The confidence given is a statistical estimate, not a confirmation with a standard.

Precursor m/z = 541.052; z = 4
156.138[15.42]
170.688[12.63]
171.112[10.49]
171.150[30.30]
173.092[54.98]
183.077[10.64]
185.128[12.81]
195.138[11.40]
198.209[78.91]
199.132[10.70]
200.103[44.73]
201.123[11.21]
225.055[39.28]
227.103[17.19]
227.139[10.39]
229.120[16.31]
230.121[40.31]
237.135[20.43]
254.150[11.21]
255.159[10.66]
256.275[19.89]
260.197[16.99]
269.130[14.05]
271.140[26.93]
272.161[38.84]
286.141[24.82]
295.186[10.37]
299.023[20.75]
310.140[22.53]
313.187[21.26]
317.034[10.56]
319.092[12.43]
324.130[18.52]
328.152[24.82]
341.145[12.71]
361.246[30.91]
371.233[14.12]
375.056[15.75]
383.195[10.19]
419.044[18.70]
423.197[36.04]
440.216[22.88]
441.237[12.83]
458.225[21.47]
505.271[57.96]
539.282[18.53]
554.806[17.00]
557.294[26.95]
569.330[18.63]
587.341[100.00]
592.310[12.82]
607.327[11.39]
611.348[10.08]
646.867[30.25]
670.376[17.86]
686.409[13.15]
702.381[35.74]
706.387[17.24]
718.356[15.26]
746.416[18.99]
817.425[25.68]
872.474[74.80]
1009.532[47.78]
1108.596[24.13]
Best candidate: TAVVEGLAQAIVHGEVPETLK
Certainty: 99%
Alternative assignments: none
Mods: none | Theoretical neutral mass: 2160.1790 Da | Explained intensity: 65% | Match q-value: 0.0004 | Source protein: ATP-dependent Clp protease ATP-binding subunit ClpC1 (clpC1, A0R574) | Organism: Mycolicibacterium smegmatis | Neutral mass: 2160.179 Da
Ions assigned: y2 260.197 | y3 361.246 | y5 587.341 | y6 686.409 | y8 872.474 | y9 1009.532 | y9 2+ 505.271 | y10 1108.596 | y10 2+ 554.806 | y11 2+ 611.348 | y12 2+ 646.867 | y14 2+ 746.416 | b2 173.092 | b3 272.161 | b4 371.233 | b6 557.294 | b7 670.376 | y4-NH3 2+ 237.135 | y5-H2O 569.330 | y13-NH3 2+ 702.381 | b3-H2O 254.150 | b6-H2O 539.282 | AV internal 171.112 | LA internal 185.128 | AQ internal 200.103 | VE-CO internal 201.123 | PE internal 227.103 | VE internal 229.120 | AQA internal 271.140 | VEG internal 286.141 | PET-H2O internal 310.140 | LAQ internal 313.187 | HGE internal 324.130 | PET internal 328.152 | GEVP internal 383.195 | VHGE internal 423.197 | PETL internal 441.237

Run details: Organism of origin: Mycolicibacterium smegmatis MC2 155. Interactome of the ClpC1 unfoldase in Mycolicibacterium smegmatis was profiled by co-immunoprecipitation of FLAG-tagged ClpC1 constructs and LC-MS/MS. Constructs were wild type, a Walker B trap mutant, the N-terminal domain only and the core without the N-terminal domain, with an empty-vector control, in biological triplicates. The sample: strain: MC2155; treatment: anti-FLAG co-immunoprecipitation. Digest: trypsin. Run on Q Exactive.